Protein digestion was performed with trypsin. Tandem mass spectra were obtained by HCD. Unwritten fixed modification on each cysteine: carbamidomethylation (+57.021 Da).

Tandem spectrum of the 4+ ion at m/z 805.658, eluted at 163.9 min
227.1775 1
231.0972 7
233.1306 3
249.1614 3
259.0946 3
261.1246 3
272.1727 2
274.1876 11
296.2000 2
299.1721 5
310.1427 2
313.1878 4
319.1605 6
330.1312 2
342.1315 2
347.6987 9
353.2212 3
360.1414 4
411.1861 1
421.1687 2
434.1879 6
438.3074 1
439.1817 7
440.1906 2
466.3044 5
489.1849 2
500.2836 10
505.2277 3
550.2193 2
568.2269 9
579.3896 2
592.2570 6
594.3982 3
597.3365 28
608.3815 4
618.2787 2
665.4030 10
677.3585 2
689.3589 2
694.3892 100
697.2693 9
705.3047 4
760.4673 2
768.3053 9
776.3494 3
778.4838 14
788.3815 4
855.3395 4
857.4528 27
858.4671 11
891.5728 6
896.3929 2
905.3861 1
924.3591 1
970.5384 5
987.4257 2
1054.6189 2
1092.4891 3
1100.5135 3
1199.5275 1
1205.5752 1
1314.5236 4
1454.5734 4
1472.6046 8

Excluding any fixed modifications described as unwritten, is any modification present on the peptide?
Yes, record cyclisation to pyroglutamate on the N-terminus.

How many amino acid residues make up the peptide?
Peptide length = 30 residues.

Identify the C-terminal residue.
R = arginine.

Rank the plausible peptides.
(-17.03)-QPTEEEASSKEDSAPSKPVVGIIYPPPEVR [very high, 99%]

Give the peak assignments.
y6 694.3892; y5 597.3365; y7 857.4528; y2 274.1876; y4 500.2836; y6^2 347.6987; b6 697.2693; b5 568.2269; b7 768.3053; b14 1472.6046; internal TE 231.0972; b4 439.1817; y8 970.5384; internal PVVGI 466.3044; y5^2 299.1721; b12 1314.5236; internal TEE 360.1414; internal PSKPVV 608.3815; internal PSK 313.1878; b8 855.3395; internal PVVG 353.2212; internal YP-CO 233.1306; internal YP 261.1246; internal EE 259.0946; y6-NH3 677.3585; internal EEA 330.1312; b3 310.1427; internal TEE-H2O 342.1315; b4-H2O 421.1687; internal PVV 296.2000; internal PVVGII 579.3896; b5-H2O 550.2193; internal TEEE 489.1849; a4 411.1861; internal II 227.1775; b9-H2O 924.3591

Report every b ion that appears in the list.
b3, b4, b5, b6, b7, b8, b12 and b14.

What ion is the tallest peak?
The ion at m/z 694.3892 is y6, corresponding to the last 6 residues (PPPEVR), charge 1+.

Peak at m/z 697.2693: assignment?
The signal at m/z 697.2693 is annotated b6: the first 6 residues (QPTEEE), charge 1+.